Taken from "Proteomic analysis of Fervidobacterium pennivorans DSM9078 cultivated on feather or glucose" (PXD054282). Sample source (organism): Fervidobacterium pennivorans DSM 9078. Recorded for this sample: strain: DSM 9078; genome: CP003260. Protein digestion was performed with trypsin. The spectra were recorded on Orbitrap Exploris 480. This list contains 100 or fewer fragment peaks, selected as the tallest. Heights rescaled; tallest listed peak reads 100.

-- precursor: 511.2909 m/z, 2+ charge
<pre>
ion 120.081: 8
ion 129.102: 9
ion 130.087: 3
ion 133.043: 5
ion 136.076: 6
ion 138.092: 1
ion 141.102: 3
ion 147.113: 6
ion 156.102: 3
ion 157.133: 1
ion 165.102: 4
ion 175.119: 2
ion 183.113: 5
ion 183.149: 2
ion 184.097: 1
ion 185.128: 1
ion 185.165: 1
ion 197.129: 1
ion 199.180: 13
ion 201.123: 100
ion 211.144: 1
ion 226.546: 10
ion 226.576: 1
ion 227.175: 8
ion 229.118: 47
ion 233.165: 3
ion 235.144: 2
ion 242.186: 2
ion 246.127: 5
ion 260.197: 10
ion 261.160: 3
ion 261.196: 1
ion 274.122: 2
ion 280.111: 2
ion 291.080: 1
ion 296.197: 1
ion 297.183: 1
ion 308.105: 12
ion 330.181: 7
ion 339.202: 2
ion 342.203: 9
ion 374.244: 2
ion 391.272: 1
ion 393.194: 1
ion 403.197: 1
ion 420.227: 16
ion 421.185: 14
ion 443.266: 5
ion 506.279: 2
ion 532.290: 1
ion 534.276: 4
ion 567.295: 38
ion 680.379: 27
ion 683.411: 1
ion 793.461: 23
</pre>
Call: DLLIFC(+57.02)IK
Conf.: 99%
Other candidates: none
Molecular formula: C48H80N10O12S | Mass error: -0.5 ppm | Matched intensity: 80% | Bonds covered: 6 of 7 | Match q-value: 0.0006 | Organism: Fervidobacterium pennivorans | Stretches of unproven order: D1-L2
Interpreted peaks: {"147.113": "y1", "260.197": "y2", "420.227": "y3", "567.295": "y4", "680.379": "y5", "793.461": "y6", "229.118": "b2", "342.203": "b3", "129.102": "y1-H2O", "130.087": "y1-NH3", "242.186": "y2-H2O", "403.197": "y3-NH3", "201.123": "a2", "199.180": "internal LL-CO", "227.175": "internal LL", "233.165": "internal IF-CO", "246.127": "internal C(+57.02)I-CO", "261.160": "internal IF", "274.122": "internal C(+57.02)I", "280.111": "internal FC(+57.02)-CO", "308.105": "internal FC(+57.02)", "374.244": "internal LIF", "534.276": "internal LIFC(+57.02)", "120.081": "imm F", "133.043": "imm C(cam)"}